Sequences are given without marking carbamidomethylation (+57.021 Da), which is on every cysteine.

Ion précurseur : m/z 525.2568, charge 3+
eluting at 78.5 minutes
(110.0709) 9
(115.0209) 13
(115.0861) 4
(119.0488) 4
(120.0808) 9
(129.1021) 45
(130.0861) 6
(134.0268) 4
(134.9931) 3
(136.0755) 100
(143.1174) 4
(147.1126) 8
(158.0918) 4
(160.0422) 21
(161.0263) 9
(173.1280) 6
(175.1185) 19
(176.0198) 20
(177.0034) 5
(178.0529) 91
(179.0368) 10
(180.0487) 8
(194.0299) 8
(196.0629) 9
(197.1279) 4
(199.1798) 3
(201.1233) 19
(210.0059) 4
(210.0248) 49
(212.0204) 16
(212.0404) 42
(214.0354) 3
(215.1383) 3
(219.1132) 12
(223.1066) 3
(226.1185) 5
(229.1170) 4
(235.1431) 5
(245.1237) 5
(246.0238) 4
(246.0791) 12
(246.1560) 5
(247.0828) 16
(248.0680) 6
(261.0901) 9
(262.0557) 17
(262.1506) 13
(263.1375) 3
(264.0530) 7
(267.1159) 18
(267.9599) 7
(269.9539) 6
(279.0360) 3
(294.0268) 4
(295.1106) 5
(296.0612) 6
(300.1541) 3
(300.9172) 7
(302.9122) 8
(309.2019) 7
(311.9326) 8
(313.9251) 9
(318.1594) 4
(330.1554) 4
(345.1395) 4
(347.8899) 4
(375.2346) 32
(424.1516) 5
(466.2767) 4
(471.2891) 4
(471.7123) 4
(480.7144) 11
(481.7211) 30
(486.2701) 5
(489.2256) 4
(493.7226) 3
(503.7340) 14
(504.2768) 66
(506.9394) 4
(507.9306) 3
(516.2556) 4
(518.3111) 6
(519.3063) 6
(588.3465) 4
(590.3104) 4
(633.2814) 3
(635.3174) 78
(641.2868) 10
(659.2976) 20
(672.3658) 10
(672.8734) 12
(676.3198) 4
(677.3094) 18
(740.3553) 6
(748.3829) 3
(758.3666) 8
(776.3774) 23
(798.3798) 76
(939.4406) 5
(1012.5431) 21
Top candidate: ADKSSSTVYMELSR [almost certain, 99%]
Error: +2.0 ppm
Explained intensity: 38%
Bonds covered: 8 of 13
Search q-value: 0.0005
Observed mass: 1572.749 Da
Cleavage: one end was not made by the enzyme
Matched peaks: Y immonium = 136.08, y1-17 = 158.09, y1 = 175.12, y2-17 = 245.12, y2 = 262.15, y5^2+ = 318.16, b7-18^2+ = 330.16, y3 = 375.23, YME internal = 424.15, y4-18 = 486.27, b5 = 489.23, y4 = 504.28, y5 = 635.32, b7-18 = 659.30, b7 = 677.31, a8 = 748.38, b8-18 = 758.37, b8 = 776.38, y6 = 798.38, b9 = 939.44

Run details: The study covers Homo sapiens and Mus musculus. The protease used was trypsin. The mass spectrometer was Q Exactive.